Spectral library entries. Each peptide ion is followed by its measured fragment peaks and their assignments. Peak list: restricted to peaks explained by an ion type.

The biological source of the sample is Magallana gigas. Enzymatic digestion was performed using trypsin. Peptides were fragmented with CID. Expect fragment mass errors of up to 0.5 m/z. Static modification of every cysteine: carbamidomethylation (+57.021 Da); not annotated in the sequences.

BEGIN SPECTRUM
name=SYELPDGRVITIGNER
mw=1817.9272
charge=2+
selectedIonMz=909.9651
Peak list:
475.21 | 887 y4
476.27 | 217 y4+i
493.34 | 105 b4
588.27 | 212 y5
689.35 | 999 y6
690.37 | 274 y6+i
785.00 | 356 y14^2
802.42 | 452 y7
803.46 | 223 y7+i
866.36 | 139 y15^2
901.46 | 305 y8
999.48 | 238 b9-H2O
1017.44 | 216 b9
1112.54 | 170 b10-H2O
1130.53 | 504 b10
1131.47 | 263 b10+i
1326.61 | 185 y12
1344.64 | 286 b12
1345.62 | 237 b12+i
END SPECTRUM
Certainty: 85%
Close rivals: NYELPDGQVITIGNER selected as M+1 [5%]